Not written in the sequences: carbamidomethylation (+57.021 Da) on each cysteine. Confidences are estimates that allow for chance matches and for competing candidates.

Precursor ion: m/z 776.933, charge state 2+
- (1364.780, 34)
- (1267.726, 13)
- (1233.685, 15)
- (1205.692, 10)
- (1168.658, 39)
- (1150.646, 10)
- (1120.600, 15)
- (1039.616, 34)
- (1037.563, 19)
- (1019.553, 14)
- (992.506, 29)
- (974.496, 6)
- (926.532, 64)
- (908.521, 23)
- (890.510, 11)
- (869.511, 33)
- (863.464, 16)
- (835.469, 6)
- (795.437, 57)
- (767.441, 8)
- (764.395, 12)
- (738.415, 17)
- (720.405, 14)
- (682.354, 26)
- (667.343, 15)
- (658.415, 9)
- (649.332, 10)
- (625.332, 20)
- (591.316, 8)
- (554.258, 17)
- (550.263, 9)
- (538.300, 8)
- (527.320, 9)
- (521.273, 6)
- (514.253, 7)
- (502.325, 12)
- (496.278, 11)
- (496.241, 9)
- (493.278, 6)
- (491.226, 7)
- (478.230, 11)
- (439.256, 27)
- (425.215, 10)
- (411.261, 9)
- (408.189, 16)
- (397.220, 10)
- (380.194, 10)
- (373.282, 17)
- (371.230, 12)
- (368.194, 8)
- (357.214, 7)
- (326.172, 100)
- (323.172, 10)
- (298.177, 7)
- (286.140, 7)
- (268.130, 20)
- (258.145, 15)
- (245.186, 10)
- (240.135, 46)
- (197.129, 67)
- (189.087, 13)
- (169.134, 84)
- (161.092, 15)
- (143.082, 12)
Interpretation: STPVELGPNGVEKIL, probability 0.99
Formula: C69H117N17O23 | Theoretical neutral mass: 1551.8508 Da | Intensity explained: 47% | Backbone bonds with an ion: 10 of 14 | Protein match: Malate dehydrogenase, mitochondrial (mdh-2, O02640) | Location: 293-307 | Organism: Caenorhabditis elegans | Measured neutral mass: 1551.851 Da
Peak annotations:
161.092	a2
189.087	b2
245.186	y2
258.145	a3
268.130	b3-H2O
286.140	b3
298.177	internal TPV
326.172	internal PVE
357.214	internal VEK
368.194	internal PNGV
371.230	internal EKI
373.282	y3
439.256	internal PVEL
496.241	b5-H2O
496.278	internal PVELG
502.325	y4
514.253	b5
625.332	internal PNGVEK
658.415	y6
869.511	y8
908.521	y9-H2O
926.532	y9
1039.616	y10
1150.646	y11-H2O
1168.658	y11
1267.726	y12
1364.780	y13

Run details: The sample material stems from Caenorhabditis elegans. Conditions of this sample: strain: syp-4::ha(ie29); gfp::cosa-1(meIs8); genotype: HA-tagged SYP-4, GFP-tagged COSA-1; material: meiotic nuclei from germline; time: young adult (48 hours after L1); medium: peptone-enriched nematode growth medium with E. coli OP50; treatment: bait: anti-HA antibody (SYP-4::HA); extract: anti-HA immunoprecipitation, in-gel digestion. The digesting enzyme was chymotrypsin.